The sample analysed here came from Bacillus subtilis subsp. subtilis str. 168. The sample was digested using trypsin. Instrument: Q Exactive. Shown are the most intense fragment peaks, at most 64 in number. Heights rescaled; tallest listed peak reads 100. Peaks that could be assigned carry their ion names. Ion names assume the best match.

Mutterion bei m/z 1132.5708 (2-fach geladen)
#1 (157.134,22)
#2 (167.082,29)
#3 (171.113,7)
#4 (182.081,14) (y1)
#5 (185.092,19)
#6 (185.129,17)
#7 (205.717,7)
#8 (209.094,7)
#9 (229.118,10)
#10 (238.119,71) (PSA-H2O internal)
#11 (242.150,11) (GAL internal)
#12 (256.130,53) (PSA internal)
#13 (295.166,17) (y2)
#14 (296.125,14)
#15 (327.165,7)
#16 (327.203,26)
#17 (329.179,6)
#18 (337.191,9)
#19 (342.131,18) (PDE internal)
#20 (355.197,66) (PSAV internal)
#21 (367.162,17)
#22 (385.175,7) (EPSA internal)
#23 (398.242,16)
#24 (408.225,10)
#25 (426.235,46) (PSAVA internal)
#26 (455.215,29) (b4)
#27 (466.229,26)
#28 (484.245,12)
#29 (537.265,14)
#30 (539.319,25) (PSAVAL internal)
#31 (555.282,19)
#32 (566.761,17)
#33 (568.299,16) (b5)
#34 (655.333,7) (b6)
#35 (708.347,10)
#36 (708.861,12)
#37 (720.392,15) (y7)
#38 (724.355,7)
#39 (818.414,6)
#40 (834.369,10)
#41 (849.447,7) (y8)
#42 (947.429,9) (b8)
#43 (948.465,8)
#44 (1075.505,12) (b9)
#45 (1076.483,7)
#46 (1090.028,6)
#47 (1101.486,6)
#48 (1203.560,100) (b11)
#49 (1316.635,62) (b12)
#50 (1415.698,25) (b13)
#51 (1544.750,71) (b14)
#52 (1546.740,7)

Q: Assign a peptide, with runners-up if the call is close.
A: LPDELSYEQGALVEPSAVALY, very high, 99%

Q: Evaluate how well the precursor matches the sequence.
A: Theory gives m/z 1132.5703; the error is then +0.5 ppm.

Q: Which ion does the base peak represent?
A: mz=1203.560; ion=b11; description=the first 11 residues (LPDELSYEQGA), charge 1+

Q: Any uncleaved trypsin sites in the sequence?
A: No.